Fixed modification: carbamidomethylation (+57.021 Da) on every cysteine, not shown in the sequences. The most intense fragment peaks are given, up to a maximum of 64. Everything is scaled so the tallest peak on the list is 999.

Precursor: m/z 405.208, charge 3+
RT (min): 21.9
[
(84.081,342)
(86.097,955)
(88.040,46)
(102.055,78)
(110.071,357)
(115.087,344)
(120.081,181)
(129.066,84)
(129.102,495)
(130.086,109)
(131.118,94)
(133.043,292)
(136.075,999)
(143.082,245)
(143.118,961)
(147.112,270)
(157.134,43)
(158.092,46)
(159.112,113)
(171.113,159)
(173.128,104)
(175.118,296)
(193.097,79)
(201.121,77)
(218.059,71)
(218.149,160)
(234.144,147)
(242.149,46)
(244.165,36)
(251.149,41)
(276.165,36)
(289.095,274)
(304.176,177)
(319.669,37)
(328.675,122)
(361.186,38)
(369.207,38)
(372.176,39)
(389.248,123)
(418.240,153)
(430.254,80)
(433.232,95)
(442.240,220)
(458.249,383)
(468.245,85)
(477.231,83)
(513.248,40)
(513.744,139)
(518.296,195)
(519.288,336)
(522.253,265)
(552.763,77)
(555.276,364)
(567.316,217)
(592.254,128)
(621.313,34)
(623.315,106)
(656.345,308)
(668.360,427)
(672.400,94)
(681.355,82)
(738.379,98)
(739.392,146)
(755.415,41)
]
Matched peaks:
y1	175.118
y4	418.240
y5	519.288
y6	656.345
y6 2+	328.675
y7	755.415
y9 2+	442.240
y10 2+	522.253
b2	171.113
y1-NH3	158.092
y6-H2O 2+	319.669
y7-H2O 2+	369.207
y9-H2O 2+	433.232
y10-H2O 2+	513.248
y10-NH3 2+	513.744
a2	143.118
internal CGA	289.095
Imm-L/I	86.097
Imm-H	110.071
Imm-C(cam)	133.043
Peptide matches:
- GLCGAVHTGVSR, 99%
Modified residues: only the fixed ones; Formula: C49H84N18O16S; Monoisotopic mass: 1212.6033 Da; Cleavages seen: 7 of 11; Species: Nasonia vitripennis; Neutral mass: 1212.602 Da

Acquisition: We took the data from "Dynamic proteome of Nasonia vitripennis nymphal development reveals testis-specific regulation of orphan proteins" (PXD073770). Origin (species): Nasonia vitripennis. The protease used was trypsin. Mass spectrometer: Q Exactive HF.